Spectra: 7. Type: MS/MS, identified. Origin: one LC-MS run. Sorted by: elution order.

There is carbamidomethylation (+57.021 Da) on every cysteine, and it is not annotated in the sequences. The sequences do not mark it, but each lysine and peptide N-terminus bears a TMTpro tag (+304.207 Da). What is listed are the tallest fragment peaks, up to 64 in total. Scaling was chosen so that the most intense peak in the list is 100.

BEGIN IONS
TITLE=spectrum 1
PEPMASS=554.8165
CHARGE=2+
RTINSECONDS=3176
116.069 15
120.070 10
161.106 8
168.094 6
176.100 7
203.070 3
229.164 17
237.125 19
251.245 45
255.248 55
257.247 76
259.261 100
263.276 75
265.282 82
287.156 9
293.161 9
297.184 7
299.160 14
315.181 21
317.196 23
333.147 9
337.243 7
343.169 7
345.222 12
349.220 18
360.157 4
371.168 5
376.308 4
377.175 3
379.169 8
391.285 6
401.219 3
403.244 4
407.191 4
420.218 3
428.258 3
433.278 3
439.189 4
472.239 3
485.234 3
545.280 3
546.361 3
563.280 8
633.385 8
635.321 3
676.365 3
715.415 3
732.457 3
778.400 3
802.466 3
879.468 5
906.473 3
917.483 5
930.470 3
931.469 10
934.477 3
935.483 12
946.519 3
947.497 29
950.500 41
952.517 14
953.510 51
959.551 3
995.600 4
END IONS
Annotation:
y3 377.18
y5 563.28
y6 676.37
b1 433.28
b2 546.36
b3 633.39
b4 732.46
y3-NH3 360.16
b5-NH3 802.47
b6-NH3 917.48
Plausible peptides:
1) QLSVSDR - highly likely

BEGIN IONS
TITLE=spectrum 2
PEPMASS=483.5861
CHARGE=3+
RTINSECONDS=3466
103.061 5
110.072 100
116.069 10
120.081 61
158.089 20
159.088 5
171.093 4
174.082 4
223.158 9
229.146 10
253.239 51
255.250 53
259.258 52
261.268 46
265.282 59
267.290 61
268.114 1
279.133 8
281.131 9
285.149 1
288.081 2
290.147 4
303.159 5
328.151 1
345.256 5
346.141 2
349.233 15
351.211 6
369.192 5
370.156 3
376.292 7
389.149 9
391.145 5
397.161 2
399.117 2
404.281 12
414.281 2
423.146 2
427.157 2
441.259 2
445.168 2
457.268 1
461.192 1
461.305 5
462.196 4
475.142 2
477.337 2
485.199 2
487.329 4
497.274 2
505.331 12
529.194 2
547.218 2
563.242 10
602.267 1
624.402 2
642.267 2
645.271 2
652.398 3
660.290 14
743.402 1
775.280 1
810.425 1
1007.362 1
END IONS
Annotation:
y2 290.15
y4 462.20
y5 563.24
y6 660.29
b1 404.28
b2 505.33
b3 652.40
y4-NH3 445.17
b2-H2O 487.33
a1 376.29
a2 477.34
a3 624.40
internal GDD 288.08
Imm-H 110.07
Imm-F 120.08
Plausible peptides:
1) VTFHPTGDDR - almost certain

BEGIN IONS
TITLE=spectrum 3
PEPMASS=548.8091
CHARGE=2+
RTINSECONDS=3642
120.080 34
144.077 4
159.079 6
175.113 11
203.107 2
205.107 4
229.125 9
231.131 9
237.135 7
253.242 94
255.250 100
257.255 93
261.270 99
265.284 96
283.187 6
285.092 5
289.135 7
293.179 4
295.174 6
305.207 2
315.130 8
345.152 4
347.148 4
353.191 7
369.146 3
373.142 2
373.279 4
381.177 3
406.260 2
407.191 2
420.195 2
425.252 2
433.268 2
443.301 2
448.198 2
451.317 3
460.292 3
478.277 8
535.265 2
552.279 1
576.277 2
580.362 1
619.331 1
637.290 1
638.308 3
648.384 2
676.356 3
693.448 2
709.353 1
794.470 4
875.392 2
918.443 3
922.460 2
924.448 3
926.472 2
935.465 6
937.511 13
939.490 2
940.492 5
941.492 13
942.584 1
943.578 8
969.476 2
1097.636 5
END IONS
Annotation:
y4 478.28
b2 433.27
b4 619.33
b5 676.36
y4-NH3++ 231.13
y5-NH3 576.28
Imm-F 120.08
Plausible peptides:
1) AGADGFVR - highly likely

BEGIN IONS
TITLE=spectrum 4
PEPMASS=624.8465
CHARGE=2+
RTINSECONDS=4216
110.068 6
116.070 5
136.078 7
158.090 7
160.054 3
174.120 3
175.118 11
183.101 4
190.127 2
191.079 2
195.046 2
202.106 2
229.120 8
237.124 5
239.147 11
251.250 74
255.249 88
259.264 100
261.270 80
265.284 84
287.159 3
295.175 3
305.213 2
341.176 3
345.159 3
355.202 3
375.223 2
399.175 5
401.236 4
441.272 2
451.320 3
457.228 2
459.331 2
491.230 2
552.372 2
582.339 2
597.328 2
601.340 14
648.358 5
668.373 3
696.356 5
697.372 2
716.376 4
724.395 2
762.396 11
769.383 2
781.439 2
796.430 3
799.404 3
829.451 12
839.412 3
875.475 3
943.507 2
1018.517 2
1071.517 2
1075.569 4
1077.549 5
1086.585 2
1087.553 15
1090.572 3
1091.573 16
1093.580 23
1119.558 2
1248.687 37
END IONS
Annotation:
y1 175.12
y5 601.34
y6 716.38
y7 829.45
b3 648.36
b4 762.40
b5 875.48
y1-NH3 158.09
p 1248.69
tag ion 305.21
Plausible peptides:
1) DIDNLAQR - highly likely

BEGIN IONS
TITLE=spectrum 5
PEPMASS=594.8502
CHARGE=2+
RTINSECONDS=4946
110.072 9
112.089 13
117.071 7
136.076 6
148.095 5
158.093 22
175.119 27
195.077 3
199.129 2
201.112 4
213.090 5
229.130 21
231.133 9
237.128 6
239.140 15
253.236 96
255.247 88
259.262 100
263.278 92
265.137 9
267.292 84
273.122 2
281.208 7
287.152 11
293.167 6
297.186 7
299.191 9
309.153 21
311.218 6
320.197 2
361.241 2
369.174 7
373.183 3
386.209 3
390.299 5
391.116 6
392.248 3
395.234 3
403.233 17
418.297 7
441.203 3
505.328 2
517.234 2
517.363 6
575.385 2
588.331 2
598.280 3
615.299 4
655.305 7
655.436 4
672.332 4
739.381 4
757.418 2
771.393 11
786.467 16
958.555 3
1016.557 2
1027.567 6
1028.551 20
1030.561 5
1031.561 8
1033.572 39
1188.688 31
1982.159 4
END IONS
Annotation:
y1 175.12
y3 403.23
y5 615.30
y6 672.33
y7 771.39
y7++ 386.21
b1 418.30
b2 517.36
b5 786.47
y1-NH3 158.09
y2-NH3 273.12
y5-NH3 598.28
y6-NH3 655.31
a1 390.30
p 1188.69
Plausible peptides:
1) IVGPDIDR - highly likely
From protein: Signal transducer and activator of transcription (Stat1, G3I9F9)

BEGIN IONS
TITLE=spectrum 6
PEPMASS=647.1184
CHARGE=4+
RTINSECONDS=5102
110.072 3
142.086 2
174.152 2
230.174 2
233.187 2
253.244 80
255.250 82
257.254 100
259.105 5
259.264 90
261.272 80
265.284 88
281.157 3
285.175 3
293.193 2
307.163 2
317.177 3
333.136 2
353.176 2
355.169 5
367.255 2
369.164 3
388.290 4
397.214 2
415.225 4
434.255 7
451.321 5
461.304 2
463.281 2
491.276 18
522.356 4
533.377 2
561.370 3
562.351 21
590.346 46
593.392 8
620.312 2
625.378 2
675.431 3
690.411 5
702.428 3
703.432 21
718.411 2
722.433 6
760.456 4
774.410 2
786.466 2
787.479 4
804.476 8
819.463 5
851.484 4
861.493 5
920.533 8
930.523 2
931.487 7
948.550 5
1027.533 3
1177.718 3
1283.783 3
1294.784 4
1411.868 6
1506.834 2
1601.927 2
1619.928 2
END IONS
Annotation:
y1 451.32
y2 522.36
y3 593.39
y4 722.43
y5 851.48
y6 1283.78
y9++ 819.46
b1 434.26
b2 491.28
b3 590.35
b4 703.43
b5 804.48
b6 861.49
b7 948.55
y9-H2O 1619.93
b5-H2O 786.47
b7-H2O 930.52
a2 463.28
a3 562.35
a4 675.43
a7 920.53
internal EQK 690.41
Plausible peptides:
1) EGVLTGSPEQKEEAAK - almost certain

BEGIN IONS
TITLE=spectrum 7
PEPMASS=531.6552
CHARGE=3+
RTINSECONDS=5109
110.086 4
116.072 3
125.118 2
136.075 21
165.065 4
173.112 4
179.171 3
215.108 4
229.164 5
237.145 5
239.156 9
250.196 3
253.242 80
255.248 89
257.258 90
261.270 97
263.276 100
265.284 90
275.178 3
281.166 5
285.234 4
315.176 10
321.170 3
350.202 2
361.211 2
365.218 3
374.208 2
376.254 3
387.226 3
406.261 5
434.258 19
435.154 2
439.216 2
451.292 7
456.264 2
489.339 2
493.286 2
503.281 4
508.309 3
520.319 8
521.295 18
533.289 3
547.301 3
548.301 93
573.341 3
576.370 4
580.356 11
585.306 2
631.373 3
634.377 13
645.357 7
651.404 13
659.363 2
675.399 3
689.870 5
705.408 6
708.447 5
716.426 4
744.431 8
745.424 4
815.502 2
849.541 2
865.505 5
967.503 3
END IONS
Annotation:
y2 580.36
y3 651.40
y5 849.54
b1 434.26
b2 548.30
b3 645.36
b4 744.43
y3-NH3 634.38
a1 406.26
a4 716.43
Plausible peptides:
1) ENPVVVAEK - almost certain
From protein: AN1-type zinc finger protein 5 (Zfand5, G3IGW8)

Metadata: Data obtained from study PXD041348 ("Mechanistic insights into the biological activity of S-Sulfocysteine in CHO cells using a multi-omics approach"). Sample species: Cricetulus griseus. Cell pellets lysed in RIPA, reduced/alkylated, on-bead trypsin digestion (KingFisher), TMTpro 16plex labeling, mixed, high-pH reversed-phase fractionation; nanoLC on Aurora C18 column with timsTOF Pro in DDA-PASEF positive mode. The digesting enzyme was trypsin. Instrument | timsTOF Pro.